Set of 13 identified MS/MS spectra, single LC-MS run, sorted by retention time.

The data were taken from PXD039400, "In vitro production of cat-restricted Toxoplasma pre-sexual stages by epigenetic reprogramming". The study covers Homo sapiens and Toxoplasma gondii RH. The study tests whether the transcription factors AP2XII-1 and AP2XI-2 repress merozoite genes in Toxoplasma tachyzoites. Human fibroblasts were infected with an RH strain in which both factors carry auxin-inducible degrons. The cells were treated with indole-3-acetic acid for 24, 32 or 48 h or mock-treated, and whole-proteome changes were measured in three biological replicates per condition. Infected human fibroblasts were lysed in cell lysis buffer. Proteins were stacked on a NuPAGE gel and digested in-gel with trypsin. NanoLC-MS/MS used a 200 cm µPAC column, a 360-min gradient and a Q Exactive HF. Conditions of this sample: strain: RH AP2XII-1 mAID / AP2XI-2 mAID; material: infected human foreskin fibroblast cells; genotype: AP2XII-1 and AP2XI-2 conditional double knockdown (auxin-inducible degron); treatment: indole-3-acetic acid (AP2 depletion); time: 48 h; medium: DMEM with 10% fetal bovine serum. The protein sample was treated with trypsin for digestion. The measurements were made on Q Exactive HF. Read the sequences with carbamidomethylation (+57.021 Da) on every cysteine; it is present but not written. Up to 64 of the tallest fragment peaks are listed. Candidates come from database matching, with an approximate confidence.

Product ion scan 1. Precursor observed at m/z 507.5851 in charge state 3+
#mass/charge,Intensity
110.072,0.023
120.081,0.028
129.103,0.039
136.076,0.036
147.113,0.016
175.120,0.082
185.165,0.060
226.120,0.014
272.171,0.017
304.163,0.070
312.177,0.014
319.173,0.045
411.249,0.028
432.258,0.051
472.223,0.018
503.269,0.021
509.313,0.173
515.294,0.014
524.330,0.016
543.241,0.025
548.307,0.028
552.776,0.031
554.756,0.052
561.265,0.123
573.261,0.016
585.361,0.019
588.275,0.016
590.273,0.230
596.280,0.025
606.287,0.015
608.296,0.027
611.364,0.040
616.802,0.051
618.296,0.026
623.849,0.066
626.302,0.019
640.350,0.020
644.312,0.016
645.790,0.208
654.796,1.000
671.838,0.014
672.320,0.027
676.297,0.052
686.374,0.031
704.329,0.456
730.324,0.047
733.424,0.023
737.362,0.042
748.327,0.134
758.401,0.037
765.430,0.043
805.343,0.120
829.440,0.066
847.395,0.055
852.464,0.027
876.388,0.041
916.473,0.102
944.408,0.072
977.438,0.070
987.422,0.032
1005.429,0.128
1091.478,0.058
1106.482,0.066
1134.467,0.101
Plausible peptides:
1. LVEAFREDQEER, 0.99
PTMs: none; Observed mass: 1519.733 Da; Order not shown by the fragments: F5-R6, Q9-E10
Fragment assignments: 120.081 -> imm F | 175.120 -> y1 | 185.165 -> a2 | 304.163 -> y2 | 554.756 -> y8++ | 561.265 -> y4 | 590.273 -> y9++ | 645.790 -> y10-H2O++ | 654.796 -> y10++ | 676.297 -> y5 | 704.329 -> y11++ | 805.343 -> y6 | 944.408 -> y7-NH3 | 1091.478 -> y8-NH3

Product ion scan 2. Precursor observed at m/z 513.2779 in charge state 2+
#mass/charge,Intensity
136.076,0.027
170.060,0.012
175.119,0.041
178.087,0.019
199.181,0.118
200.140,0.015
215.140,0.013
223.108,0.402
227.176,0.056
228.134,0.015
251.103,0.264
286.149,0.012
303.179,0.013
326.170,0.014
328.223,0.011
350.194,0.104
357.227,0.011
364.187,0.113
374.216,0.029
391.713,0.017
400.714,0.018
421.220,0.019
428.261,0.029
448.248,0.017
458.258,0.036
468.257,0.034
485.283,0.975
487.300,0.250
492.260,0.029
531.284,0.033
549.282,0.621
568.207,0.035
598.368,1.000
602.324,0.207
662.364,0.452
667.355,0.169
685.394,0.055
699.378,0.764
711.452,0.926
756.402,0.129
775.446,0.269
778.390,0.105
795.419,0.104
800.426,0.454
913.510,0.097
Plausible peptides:
1. SYLIGAVM(+15.99)R, 0.99
PTMs: oxidation on M8; Protein's organism: Toxoplasma gondii; Observed mass: 1024.541 Da; Order not shown by the fragments: S1-Y2, V7-M8
Fragment assignments: 136.076 -> imm Y | 175.119 -> y1 | 223.108 -> a2 | 228.134 -> internal-GAV | 251.103 -> b2 | 357.227 -> y3-CH4SO | 364.187 -> b3 | 421.220 -> y3 | 428.261 -> y4-CH4SO | 485.283 -> y5-CH4SO | 492.260 -> y4 | 549.282 -> y5 | 598.368 -> y6-CH4SO | 662.364 -> y6 | 711.452 -> y7-CH4SO | 775.446 -> y7

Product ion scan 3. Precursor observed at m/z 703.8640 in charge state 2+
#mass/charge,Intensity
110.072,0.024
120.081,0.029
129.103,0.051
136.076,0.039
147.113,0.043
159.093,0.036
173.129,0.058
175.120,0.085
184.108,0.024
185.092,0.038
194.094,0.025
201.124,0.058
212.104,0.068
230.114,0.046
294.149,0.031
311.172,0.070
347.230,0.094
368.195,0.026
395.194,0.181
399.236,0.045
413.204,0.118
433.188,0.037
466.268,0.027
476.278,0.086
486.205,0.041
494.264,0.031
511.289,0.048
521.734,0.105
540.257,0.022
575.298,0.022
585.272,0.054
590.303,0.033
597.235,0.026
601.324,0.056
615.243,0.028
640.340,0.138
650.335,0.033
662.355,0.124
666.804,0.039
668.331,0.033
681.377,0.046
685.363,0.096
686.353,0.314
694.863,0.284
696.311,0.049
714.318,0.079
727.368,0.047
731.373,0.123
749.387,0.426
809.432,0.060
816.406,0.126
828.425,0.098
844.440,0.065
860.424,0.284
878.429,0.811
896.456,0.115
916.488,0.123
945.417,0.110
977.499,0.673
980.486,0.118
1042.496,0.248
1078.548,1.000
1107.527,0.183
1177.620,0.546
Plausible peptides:
1. QTVTVESWETVK, 0.99
PTMs: none; Protein's organism: Toxoplasma gondii; Observed mass: 1405.713 Da; Order not shown by the fragments: Q1-T2, T10-V11
Fragment assignments: 129.103 -> y1-H2O | 147.113 -> y1 | 159.093 -> imm W | 173.129 -> internal-TV-CO | 201.124 -> internal-TV | 212.104 -> b2-H2O | 230.114 -> b2 | 311.172 -> b3-H2O | 347.230 -> y3 | 413.204 -> b4-NH3 | 476.278 -> y4 | 511.289 -> b5-H2O | 640.340 -> b6-H2O | 662.355 -> y5 | 694.863 -> precursor-H2O++ | 727.368 -> b7-H2O | 731.373 -> y6-H2O | 749.387 -> y6 | 860.424 -> y7-H2O | 878.429 -> y7 | 977.499 -> y8 | 1042.496 -> b9-H2O | 1078.548 -> y9 | 1177.620 -> y10

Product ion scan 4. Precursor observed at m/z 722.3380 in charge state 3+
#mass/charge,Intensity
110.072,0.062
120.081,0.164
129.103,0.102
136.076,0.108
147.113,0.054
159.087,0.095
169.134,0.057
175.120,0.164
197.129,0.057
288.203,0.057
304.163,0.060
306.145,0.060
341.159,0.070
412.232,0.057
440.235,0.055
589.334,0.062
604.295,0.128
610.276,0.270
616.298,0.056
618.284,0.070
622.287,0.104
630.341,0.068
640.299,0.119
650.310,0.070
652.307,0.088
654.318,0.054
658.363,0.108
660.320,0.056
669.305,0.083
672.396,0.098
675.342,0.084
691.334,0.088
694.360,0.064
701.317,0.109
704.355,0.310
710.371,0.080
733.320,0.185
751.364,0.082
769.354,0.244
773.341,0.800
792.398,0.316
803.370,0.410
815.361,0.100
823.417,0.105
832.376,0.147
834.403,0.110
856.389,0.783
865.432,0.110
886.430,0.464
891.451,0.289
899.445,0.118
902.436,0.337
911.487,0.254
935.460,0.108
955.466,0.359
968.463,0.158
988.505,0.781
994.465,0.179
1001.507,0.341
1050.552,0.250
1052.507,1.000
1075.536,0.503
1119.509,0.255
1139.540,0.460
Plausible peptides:
1. LTM(+15.99)NEQVATSSTLYFQCR, 0.90
PTMs: oxidation on M3; Protein's organism: Toxoplasma gondii; Observed mass: 2163.992 Da; Order not shown by the fragments: L1-M3, N4-Q6, A8-T12, F15-C17
Fragment assignments: 120.081 -> imm F | 136.076 -> imm Y | 175.120 -> y1 | 197.129 -> b2-H2O | 610.276 -> y4 | 733.320 -> b6 | 773.341 -> y5 | 815.361 -> b7-NH3 | 832.376 -> b7 | 886.430 -> y6 | 902.436 -> y15++

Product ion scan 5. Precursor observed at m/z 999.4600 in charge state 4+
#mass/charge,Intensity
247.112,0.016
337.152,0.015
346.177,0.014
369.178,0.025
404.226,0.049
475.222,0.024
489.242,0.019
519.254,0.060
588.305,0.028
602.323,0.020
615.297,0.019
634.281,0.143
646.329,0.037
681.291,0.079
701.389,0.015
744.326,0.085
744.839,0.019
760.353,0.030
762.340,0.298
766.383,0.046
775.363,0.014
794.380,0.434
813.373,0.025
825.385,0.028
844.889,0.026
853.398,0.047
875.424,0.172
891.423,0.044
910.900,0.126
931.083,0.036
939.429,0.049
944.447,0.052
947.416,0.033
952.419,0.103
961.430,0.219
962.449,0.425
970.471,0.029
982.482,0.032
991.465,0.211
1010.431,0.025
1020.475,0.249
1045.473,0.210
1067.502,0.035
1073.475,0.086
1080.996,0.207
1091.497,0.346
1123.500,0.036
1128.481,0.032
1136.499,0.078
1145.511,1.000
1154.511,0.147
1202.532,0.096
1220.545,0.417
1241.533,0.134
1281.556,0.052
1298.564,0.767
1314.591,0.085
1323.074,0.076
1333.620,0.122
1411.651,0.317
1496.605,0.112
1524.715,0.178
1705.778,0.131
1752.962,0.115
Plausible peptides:
1. REEHEIPEPTETQEDTPAAEPSSTLEESLQDDTQR, 0.99
PTMs: none; Observed mass: 3993.811 Da; Order not shown by the fragments: R1-E5, P9-E14, P17-A18, P21-S22, S23-T24, T33-R35
Fragment assignments: 369.178 -> internal-PAAE | 404.226 -> y3 | 519.254 -> y4 | 615.297 -> internal-PSSTLE | 634.281 -> y5 | 681.291 -> b5 | 744.326 -> y6-H2O | 762.340 -> y6 | 766.383 -> a6 | 794.380 -> b6 | 825.385 -> b22+++ | 844.889 -> b14-NH3++ | 853.398 -> b14++ | 875.424 -> y7 | 891.423 -> b7 | 910.900 -> b15++ | 944.447 -> y8-H2O | 952.419 -> b16-H2O++ | 961.430 -> b16++ | 962.449 -> y8 | 1020.475 -> b8 | 1045.473 -> b18++ | 1073.475 -> y9-H2O | 1080.996 -> b19++ | 1091.497 -> y9 | 1136.499 -> b20-H2O++ | 1145.511 -> b20++ | 1202.532 -> y10-H2O | 1220.545 -> y10 | 1323.074 -> b24-NH3++ | 1333.620 -> y11 | 1705.778 -> b14

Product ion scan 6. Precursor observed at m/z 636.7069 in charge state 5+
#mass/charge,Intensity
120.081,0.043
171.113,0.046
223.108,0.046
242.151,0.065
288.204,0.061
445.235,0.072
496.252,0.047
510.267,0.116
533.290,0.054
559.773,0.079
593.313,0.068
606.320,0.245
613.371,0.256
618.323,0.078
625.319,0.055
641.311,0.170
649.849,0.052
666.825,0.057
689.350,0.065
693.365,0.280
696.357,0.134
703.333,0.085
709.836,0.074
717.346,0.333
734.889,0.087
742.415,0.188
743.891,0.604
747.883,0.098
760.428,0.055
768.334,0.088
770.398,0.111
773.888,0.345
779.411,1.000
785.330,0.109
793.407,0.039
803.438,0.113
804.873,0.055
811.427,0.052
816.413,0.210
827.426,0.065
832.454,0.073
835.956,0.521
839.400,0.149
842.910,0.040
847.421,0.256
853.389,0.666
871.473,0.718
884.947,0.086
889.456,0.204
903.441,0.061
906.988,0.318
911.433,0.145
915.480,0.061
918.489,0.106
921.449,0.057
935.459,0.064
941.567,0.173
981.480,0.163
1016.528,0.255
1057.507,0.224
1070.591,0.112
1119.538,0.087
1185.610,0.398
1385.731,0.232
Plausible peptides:
1. IAMGVETPNGLNCEFLTVDHKPDMPHEK, 0.90
PTMs: only the fixed ones; Protein's organism: Toxoplasma gondii; Observed mass: 3178.498 Da; Order not shown by the fragments: I1-E14, V18-D19, P22-D23, P25-K28
Fragment assignments: 120.081 -> imm F | 496.252 -> internal-PNGLN | 510.267 -> y4 | 559.773 -> y9++ | 641.311 -> y5 | 666.825 -> y11++ | 717.346 -> y12++ | 773.888 -> y13++ | 847.421 -> y14++ | 853.389 -> y7 | 903.441 -> y15-NH3++ | 981.480 -> y8

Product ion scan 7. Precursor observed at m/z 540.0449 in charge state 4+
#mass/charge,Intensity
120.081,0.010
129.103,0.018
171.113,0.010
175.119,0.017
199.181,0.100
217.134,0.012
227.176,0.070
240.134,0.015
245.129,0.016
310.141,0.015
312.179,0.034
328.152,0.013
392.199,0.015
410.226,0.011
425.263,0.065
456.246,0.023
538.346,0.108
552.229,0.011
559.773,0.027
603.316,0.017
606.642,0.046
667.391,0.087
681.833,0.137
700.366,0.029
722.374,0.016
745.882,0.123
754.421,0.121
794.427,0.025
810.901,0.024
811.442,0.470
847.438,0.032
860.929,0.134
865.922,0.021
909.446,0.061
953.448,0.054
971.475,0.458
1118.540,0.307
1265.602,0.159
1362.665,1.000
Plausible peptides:
1. IILPTEKPFFCGSELLHR, 0.99
PTMs: only the fixed ones; Observed mass: 2156.150 Da; Order not shown by the fragments: T5-K7
Fragment assignments: 120.081 -> imm F | 175.119 -> y1 | 199.181 -> a2 | 217.134 -> internal-PF-CO | 227.176 -> b2 | 245.129 -> internal-PF | 310.141 -> internal-PTE-H2O | 312.179 -> y2 | 328.152 -> internal-PTE | 392.199 -> internal-PFF | 425.263 -> y3 | 456.246 -> internal-PTEK | 538.346 -> y4 | 552.229 -> internal-PFFC | 559.773 -> y9++ | 606.642 -> y15+++ | 681.833 -> y11++ | 700.366 -> internal-PTEKPF | 745.882 -> b13++ | 754.421 -> y6 | 811.442 -> y7 | 860.929 -> y14++ | 909.446 -> y15++ | 971.475 -> y8 | 1118.540 -> y9 | 1265.602 -> y10 | 1362.665 -> y11

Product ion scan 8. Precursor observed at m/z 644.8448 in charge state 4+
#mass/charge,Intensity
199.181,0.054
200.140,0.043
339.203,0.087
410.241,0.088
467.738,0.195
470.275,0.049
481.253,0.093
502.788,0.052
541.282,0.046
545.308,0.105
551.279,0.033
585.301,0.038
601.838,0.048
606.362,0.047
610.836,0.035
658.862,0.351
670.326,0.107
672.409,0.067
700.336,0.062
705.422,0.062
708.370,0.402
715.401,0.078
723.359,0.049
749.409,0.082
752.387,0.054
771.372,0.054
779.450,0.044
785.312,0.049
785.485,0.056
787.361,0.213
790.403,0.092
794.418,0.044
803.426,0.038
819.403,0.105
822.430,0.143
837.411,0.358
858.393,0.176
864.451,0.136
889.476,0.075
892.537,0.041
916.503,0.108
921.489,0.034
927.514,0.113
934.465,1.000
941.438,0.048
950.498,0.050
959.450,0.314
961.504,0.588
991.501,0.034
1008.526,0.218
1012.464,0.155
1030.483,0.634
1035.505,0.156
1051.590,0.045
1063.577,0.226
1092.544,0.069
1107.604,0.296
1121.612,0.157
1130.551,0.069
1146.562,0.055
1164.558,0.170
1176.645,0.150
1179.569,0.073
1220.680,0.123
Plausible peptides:
1. QVVSAAFHPILGNLVATASDDHSVK, 0.90
PTMs: none; Protein's organism: Toxoplasma gondii; Observed mass: 2575.350 Da; Order not shown by the fragments: Q1-G12, N13-V15, H22-K25
Fragment assignments: 200.140 -> a2 | 470.275 -> y4 | 585.301 -> y5 | 601.838 -> b12-H2O++ | 610.836 -> b12++ | 658.862 -> b13-H2O++ | 670.326 -> y13-NH3++ | 700.336 -> y6 | 715.401 -> b14-H2O++ | 787.361 -> y7 | 822.430 -> b8-H2O | 858.393 -> y8 | 941.438 -> y9-H2O | 959.450 -> y9 | 1012.464 -> y10-H2O | 1030.483 -> y10 | 1220.680 -> b12
Likely co-fragmented peptide: LLPLQAMETPEYEQLR [z=3] - 545.308 -> y4 | 708.370 -> y5 | 837.411 -> y6 | 934.465 -> y7 | 1164.558 -> y9

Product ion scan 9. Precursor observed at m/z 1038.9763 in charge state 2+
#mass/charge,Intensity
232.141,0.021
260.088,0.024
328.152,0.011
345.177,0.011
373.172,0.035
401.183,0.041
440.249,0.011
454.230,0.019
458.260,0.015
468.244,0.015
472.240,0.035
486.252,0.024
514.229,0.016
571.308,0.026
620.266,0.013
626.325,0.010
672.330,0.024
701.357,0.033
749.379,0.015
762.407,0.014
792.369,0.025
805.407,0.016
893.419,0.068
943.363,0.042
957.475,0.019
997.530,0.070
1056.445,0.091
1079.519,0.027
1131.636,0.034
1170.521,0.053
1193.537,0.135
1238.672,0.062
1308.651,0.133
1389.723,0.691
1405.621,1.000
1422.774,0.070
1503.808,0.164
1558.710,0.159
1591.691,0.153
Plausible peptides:
1. SGDLLWPDNWTACTIDGR, 0.90
PTMs: only the fixed ones; Observed mass: 2075.938 Da; Order not shown by the fragments: S1-D3, P7-D8, N9-W10, A12-D16, G17-R18
Fragment assignments: 232.141 -> y2 | 260.088 -> b3 | 345.177 -> a4 | 373.172 -> b4 | 458.260 -> a5 | 468.244 -> b5-H2O | 486.252 -> b5 | 672.330 -> b6 | 792.369 -> y7 | 893.419 -> y8 | 1193.537 -> y10 | 1405.621 -> y12 | 1591.691 -> y13

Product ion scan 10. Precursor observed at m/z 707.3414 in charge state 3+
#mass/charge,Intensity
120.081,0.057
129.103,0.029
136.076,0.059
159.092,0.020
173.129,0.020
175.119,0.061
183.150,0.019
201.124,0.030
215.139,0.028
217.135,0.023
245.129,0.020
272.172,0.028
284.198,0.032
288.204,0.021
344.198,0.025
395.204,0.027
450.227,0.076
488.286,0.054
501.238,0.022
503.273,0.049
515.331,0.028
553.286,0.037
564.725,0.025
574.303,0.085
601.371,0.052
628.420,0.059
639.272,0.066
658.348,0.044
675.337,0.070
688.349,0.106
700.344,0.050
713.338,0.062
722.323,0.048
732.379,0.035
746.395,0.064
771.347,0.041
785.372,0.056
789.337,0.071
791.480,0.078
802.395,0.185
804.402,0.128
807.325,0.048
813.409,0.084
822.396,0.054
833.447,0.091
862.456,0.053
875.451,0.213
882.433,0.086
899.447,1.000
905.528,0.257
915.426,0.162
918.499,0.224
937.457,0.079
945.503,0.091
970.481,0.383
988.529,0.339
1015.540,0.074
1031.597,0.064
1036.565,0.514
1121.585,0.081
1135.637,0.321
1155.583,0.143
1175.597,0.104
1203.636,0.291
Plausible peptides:
1. DSWM(+15.99)SLAPFVAPNNAAAWR, 0.90
PTMs: oxidation on M4; Observed mass: 2119.002 Da; Order not shown by the fragments: D1-A7, P8-V10, A16-W18
Fragment assignments: 120.081 -> imm F | 159.092 -> imm W | 175.119 -> y1 | 344.198 -> internal-PFV | 450.227 -> y8++ | 503.273 -> y4 | 574.303 -> y5 | 688.349 -> y6 | 785.372 -> y7-NH3 | 789.337 -> b7-H2O | 802.395 -> y7 | 807.325 -> b7 | 882.433 -> y8-NH3 | 899.447 -> y8 | 970.481 -> y9

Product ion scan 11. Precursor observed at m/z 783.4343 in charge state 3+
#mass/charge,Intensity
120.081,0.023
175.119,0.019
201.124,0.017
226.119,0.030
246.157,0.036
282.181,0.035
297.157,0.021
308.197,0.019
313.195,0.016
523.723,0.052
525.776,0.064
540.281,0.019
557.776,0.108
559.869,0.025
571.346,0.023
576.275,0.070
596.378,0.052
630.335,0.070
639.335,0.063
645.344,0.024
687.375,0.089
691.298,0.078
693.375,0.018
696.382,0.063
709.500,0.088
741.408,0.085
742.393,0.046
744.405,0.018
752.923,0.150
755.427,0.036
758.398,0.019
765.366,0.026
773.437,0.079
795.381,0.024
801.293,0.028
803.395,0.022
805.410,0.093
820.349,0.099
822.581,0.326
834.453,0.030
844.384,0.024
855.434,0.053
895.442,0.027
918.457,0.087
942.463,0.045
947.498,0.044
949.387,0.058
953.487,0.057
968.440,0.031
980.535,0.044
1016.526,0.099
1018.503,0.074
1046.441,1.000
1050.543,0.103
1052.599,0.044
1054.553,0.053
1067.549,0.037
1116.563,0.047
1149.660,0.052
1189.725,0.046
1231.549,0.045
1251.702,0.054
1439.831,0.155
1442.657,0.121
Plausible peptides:
1. KALLAVLLPQAALPEEDASGDAR, 0.90
PTMs: none; Observed mass: 2347.281 Da; Order not shown by the fragments: K1-L7, P9-A11, A12-L13, A18-D21
Fragment assignments: 175.119 -> y1 | 226.119 -> internal-PQ | 246.157 -> y2 | 282.181 -> internal-ALP | 297.157 -> internal-PQA | 523.723 -> y10++ | 559.869 -> b11++ | 576.275 -> y6 | 691.298 -> y7 | 709.500 -> b7 | 820.349 -> y8 | 822.581 -> b8 | 949.387 -> y9 | 953.487 -> y19-NH3++ | 1046.441 -> y10

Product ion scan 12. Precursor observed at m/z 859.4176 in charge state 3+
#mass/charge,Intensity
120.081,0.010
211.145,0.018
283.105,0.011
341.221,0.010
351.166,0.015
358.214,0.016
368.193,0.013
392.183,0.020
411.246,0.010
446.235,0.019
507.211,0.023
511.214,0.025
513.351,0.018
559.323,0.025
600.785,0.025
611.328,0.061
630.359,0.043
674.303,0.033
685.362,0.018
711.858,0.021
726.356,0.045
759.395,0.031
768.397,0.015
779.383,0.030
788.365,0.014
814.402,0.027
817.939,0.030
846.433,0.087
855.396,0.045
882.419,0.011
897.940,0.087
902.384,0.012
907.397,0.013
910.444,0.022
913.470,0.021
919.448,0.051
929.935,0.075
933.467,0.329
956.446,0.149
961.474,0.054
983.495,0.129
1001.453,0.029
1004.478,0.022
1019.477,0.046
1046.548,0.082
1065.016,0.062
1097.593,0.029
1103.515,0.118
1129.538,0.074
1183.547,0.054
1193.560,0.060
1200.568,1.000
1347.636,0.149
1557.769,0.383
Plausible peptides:
1. ENGIDYLDVPLFPFTEDAEHVR, 0.90
PTMs: none; Protein's organism: Toxoplasma gondii; Observed mass: 2575.231 Da; Order not shown by the fragments: E1-V9, P10-L11, A18-E19, H20-R22
Fragment assignments: 120.081 -> imm F | 211.145 -> internal-PL | 283.105 -> b3-H2O | 358.214 -> internal-PLF | 392.183 -> internal-IDY | 411.246 -> y3 | 507.211 -> internal-DYLD | 511.214 -> b5-H2O | 600.785 -> y10++ | 611.328 -> y5 | 726.356 -> y6 | 779.383 -> y13++ | 855.396 -> y7 | 902.384 -> b8-H2O | 956.446 -> y8 | 1001.453 -> b9-H2O | 1019.477 -> b9 | 1103.515 -> y9 | 1183.547 -> y10-NH3 | 1200.568 -> y10 | 1347.636 -> y11 | 1557.769 -> y13
Likely co-fragmented peptide: KRADVDEFPGVAHLVSDEYEQISSEALEAAR [z=4] - 446.235 -> y4 | 559.323 -> y5 | 630.359 -> y6 | 685.362 -> b6 | 814.402 -> b7 | 846.433 -> y8 | 933.467 -> y9 | 961.474 -> b8 | 1046.548 -> y10

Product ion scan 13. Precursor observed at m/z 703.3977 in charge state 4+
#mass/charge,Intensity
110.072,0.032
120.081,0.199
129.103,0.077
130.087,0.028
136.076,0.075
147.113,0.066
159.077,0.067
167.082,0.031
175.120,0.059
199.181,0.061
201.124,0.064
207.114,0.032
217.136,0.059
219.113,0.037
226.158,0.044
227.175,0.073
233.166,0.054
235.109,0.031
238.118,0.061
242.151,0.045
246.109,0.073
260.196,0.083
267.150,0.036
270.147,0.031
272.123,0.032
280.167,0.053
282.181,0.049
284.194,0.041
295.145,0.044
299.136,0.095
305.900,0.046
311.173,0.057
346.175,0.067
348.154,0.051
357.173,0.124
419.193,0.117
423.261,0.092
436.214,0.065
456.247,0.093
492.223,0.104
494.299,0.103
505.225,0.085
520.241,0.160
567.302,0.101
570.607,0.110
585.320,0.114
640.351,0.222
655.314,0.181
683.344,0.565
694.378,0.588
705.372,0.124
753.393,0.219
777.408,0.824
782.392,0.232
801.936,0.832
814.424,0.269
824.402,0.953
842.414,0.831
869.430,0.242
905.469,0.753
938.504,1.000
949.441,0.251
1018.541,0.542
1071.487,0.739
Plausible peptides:
1. LLTPEM(+15.99)LPALLPSLSSLLQHSHAAVR, 0.90
PTMs: oxidation on M6; Observed mass: 2809.562 Da; Order not shown by the fragments: T3-L7, P8-L11, P12-L17, S21-V25
Fragment assignments: 110.072 -> imm H | 175.120 -> y1 | 199.181 -> a2 | 227.175 -> b2 | 242.151 -> internal-AAV | 282.181 -> internal-LPA | 585.320 -> internal-PSLSSL | 640.351 -> y6 | 655.314 -> internal-PEM(+15.99)LPA | 683.344 -> b6-H2O | 777.408 -> y7 | 801.936 -> y15++ | 814.424 -> b7 | 905.469 -> y8 | 1018.541 -> y9